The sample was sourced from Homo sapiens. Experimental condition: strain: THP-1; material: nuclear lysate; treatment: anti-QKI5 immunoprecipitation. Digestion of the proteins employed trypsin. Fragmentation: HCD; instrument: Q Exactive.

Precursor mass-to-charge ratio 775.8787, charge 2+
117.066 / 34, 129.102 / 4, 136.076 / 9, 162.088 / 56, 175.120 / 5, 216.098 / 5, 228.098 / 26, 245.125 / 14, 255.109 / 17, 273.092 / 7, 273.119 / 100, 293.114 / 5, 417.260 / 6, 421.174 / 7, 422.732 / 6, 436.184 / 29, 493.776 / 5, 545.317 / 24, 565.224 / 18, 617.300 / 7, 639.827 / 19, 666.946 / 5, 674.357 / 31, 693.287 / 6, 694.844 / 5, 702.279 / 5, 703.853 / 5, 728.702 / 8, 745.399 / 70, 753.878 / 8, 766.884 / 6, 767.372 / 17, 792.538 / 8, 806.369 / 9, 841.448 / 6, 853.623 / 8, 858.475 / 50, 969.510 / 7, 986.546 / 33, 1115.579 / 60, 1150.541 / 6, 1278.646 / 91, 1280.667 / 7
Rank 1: (cam)-SQYEQLAEQNRK
Assignment confidence: 90%
Other contenders: none found
PTMs: carbamidomethylation on the N-terminus
Error: -3.6 ppm
Matched intensity: 80%
Cleavages seen: 9 of 11
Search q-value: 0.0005
From protein: Keratin, type I cytoskeletal 10 (KRT10, P13645)
Residues: 323-334
Organism: Homo sapiens
Annotated peaks:
- 273.12: b2+
- 1278.65: y10+
- 745.40: y6+
- 1115.58: y9+
- 858.48: y7+
- 117.07: a1+
- 986.55: y8+
- 674.36: y5+
- 436.18: b3+
- 545.32: y4+
- 639.83: y10++
- 565.22: b4+
- 255.11: b2-H2O+
- 767.37: p-NH3++
- 245.13: a2+
- 806.37: b6+
- 136.08: imm(Y)
- 421.17: int. QYE
- 969.51: y8-NH3+
- 417.26: y3+
- 766.88: p-H2O++
- 841.45: y7-NH3+
- 693.29: b5+
- 694.84: y11-H2O++
- 703.85: y11++
- 493.78: y8++
- 293.11: int. YE
- 129.10: y1-H2O+